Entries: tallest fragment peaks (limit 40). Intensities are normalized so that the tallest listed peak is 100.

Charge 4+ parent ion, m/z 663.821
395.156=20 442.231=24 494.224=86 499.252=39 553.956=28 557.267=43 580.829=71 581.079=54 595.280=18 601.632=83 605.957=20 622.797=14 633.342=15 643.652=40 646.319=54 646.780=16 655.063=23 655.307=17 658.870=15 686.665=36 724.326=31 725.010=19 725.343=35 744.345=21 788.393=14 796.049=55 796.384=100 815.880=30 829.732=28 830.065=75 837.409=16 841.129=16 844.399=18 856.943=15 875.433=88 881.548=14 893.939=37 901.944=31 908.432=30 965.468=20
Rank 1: TERRNDTTGNNEVTVQLEDGRTF [fairly high]
Formula: C107H174N36O43
Theoretical neutral mass: 2651.2535 Da
Intensity explained: 40%
Bonds covered: 8 of 22
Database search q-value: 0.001
Protein: Zeaxanthin epoxidase, chloroplastic (ZEP1, Q84U73)
Protein's organism: Chlamydomonas reinhardtii
Identified fragments:
mz,ion
796.38,b21^3 iso1
830.07,b22^3 iso1
796.05,b21^3
643.65,b17^3
686.67,b18^3
725.34,b19^3 iso1
724.33,y6
908.43,b16^2
829.73,b22^3
744.35,b13^2
605.96,b16^3
965.47,y8
725.01,b19^3
844.40,b15^2
595.28,y5
837.41,y7

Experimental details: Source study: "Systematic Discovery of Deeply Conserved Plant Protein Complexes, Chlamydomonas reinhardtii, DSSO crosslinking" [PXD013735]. The sample under study is from Chlamydomonas reinhardtii. Recorded for this sample: run type: fraction series; strain: UTEX 90; material: whole-cell native extract; treatment: DSSO crosslinking (0.5 mM, 1 hour); extract: size exclusion chromatography fraction of native extract; fraction: SEC fraction 14. The sample was digested using chymotrypsin. These are CID spectra acquired on Orbitrap Fusion Lumos.